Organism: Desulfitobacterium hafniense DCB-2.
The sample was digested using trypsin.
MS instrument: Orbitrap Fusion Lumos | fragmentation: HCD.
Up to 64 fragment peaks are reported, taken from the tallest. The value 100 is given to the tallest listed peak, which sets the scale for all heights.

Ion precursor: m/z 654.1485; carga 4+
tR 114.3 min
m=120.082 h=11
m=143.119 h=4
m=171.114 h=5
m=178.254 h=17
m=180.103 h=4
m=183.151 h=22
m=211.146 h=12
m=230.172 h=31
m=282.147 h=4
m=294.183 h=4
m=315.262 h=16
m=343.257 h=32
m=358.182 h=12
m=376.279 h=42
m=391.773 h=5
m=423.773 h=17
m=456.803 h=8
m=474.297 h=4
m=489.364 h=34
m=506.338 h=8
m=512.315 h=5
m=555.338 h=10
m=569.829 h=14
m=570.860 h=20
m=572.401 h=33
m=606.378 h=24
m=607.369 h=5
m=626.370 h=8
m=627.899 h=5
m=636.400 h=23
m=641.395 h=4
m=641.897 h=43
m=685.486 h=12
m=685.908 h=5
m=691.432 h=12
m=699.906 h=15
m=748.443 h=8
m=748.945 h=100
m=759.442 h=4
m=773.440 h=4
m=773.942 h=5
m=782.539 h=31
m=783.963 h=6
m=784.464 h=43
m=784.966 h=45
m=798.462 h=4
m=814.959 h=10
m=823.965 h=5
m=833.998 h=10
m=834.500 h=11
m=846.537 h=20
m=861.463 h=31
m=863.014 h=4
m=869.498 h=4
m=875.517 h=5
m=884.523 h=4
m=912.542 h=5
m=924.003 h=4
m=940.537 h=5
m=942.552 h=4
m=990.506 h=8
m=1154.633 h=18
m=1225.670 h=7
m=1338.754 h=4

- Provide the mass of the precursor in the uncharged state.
  From (m/z − 1.00728) × 4 we get 2612.565 Da.

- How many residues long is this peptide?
  It has 18 residues.

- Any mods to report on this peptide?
  Yep: a TMT 6/10/11-plex tag on the N-terminus, a TMT 6/10/11-plex tag on K4, oxidation on M16 and a TMT 6/10/11-plex tag on K18.

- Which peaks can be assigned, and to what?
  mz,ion
376.279,y(1)+
489.364,y(2)+
636.400,y(3)+
846.537,y(5)+
423.773,y(5)++
474.297,y(6)++
343.257,b(1)+
555.338,b(3)+
456.803,b(4)++
506.338,b(5)++
570.860,b(6)++
606.378,b(7)++
641.897,b(8)++
691.432,b(9)++
748.945,b(10)++
784.464,b(11)++
833.998,b(12)++
884.523,b(13)++
572.401,y(3)-CH4SO+
685.486,y(4)-CH4SO+
782.539,y(5)-CH4SO+
391.773,y(5)-CH4SO++
875.517,b(13)-H2O++
315.262,a(1)+
143.119,int. AV-CO
171.114,int. AV
183.151,int. PL-CO
211.146,int. PL
358.182,int. PLM(+15.99)
798.462,int. PDK(+229.16)VE
869.498,int. PDK(+229.16)VEA
230.172,whole tag
784.966,b(11)++ iso1
834.500,b(12)++ iso1

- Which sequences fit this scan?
  (+229.16)-IPDK(+229.16)VEAAVDAVTPLM(+15.99)IK(+229.16)
Reliability: 0.99

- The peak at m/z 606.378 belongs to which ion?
  The m/z 606.378 peak is b(7)++, meaning the first 7 residues (IPDKVEA), charge 2+.

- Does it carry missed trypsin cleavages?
  1 left uncut: after K4.

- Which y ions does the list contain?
  y1, y2, y3, y5 and y6.

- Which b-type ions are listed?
  b1, b3, b4, b5, b6, b7, b8, b9, b10, b11, b12 and b13.